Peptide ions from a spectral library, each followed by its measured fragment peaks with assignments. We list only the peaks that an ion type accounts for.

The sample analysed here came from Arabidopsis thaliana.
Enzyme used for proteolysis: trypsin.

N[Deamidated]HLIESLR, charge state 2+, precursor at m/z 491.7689
730.443: 100 [y6],
617.358: 79 [y5],
225.097: 42 [a2],
235.083: 27 [b2-H2O],
504.274: 25 [y4],
253.093: 24 [b2],
175.118: 13 [y1],
375.233: 12 [y3],
434.254: 11 [y7²⁺],
482.764: 7 [parent-H2O²⁺],
288.202: 5 [y2],
366.176: 5 [b3],
236.064: 4 [b2-NH3],
215.138: 3 [int. IE-CO],
243.133: 3 [int. IE],
201.123: 2 [int. SL]
Reliability: very strong

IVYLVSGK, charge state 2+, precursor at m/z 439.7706
666.380: 100 [y6],
185.164: 61 [a2],
291.165: 54 [y3],
390.233: 48 [y4],
765.442: 24 [y7],
249.158: 17 [int. YL-CO],
204.134: 13 [y2],
503.318: 9 [y5],
277.154: 9 [int. YL]
Reliability: very strong

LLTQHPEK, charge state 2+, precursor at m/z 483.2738
739.372: 100 [y6],
199.181: 50 [a2],
373.208: 41 [y3],
367.174: 32 [int. TQH],
852.456: 30 [y7],
510.266: 25 [y4],
227.176: 17 [b2],
492.255: 13 [y4-H2O],
480.256: 8 [int. LTQH],
349.162: 8 [int. TQH-H2O],
235.119: 6 [int. HP],
370.186: 4 [y6²⁺],
276.155: 4 [y2],
621.298: 4 [y5-NH3],
227.104: 4 [int. PE],
638.331: 4 [y5],
834.452: 3 [y7-H2O],
426.730: 3 [y7²⁺],
147.112: 3 [y1],
258.143: 3 [y2-H2O],
474.265: 3 [parent-H2O²⁺],
230.113: 2 [int. TQ]
Reliability: very strong